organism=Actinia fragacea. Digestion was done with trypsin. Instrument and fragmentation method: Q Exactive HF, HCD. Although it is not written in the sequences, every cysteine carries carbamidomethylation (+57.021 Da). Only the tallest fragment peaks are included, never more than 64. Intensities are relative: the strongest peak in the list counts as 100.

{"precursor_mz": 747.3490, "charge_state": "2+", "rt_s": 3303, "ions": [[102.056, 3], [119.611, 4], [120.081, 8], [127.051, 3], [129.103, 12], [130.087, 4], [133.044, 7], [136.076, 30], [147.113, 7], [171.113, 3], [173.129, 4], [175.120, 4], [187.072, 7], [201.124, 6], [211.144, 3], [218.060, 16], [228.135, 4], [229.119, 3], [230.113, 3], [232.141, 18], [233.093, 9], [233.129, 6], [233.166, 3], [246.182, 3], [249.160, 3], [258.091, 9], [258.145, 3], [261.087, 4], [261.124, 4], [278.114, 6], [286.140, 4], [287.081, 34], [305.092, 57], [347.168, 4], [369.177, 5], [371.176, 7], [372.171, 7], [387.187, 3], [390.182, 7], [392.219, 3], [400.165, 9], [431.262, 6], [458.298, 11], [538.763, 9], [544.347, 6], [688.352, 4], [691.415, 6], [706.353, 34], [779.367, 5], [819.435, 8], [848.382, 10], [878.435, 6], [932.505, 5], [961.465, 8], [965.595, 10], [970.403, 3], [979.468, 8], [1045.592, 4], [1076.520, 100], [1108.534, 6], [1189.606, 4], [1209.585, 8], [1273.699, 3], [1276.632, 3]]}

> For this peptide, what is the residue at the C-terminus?
The residue is arginine (R).

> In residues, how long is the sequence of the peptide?
Residues: 13.

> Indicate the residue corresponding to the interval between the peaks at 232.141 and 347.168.
Between the peaks lies a gap of 115.027, matching aspartate (D), for which the residue mass is 115.027.

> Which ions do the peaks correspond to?
- y1 +R, 175.120
- y2 +G, 232.141
- y3 +D, 347.168
- y6 +PYV, 706.353
- y7 +L, 819.435
- y8 +C, 979.468
- y9 +P, 1076.520
- y9^2+, 538.763
- y10 +L, 1189.606
- y11 +S, 1276.632
- b2 +CG, 218.060
- b3 +S, 305.092
- y8-H2O, 961.465
- b3-H2O, 287.081
- b4-H2O, 400.165
- a1, 133.044
- int SL-CO, 173.129
- int SL, 201.124
- int LP, 211.144
- int PY-CO, 233.129
- int PC, 258.091
- int GSL, 258.145
- int PY, 261.124
- int LPC, 371.176
- imm(Y), 136.076

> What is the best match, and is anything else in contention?
CGSLPCLPYVDGR
Estimated probability: 0.99

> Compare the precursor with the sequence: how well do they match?
The deviation from the calculated m/z of 747.3474 is +2.1 ppm.

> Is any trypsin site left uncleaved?
It has none.

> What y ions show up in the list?
y1, y2, y3, y6, y7, y8, y9, y10 and y11.

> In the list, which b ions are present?
b2 and b3.